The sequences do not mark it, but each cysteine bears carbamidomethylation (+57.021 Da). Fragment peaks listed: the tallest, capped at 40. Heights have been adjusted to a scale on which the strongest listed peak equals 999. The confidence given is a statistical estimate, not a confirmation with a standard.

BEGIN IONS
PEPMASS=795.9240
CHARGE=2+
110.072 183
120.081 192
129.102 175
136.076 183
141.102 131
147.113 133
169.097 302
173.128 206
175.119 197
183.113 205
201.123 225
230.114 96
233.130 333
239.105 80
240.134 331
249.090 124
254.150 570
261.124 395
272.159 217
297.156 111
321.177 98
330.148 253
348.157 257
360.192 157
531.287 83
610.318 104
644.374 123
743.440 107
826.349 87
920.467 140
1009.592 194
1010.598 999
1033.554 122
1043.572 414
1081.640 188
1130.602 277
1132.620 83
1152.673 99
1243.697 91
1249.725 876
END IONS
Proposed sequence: VTM(ox)ISPAQLEALSSK, probability 90%
Formula: C68H119N17O24S
Precursor mass error: -0.0 ppm
Backbone bonds with an ion: 6 of 14
Order taken from the database: V1-T2, P6-L12
Peak annotations:
129.102,y(1)-H2O
147.113,y(1)
173.128,a(2)
183.113,b(2)-H2O
201.123,b(2)
254.150,internal ALS-H2O
272.159,internal ALS
297.156,internal PAQ
321.177,y(3)
330.148,b(3)-H2O
348.157,b(3)
610.318,internal PAQLEA
1043.572,y(10)
1130.602,y(11)
1243.697,y(12)

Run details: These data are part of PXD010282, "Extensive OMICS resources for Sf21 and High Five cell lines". Organisms in this study: Spodoptera frugiperda and Trichoplusia ni. Proteolytic enzyme: trypsin. Processing: isotope clusters collapsed and converted to charge 1; other peaks left as measured.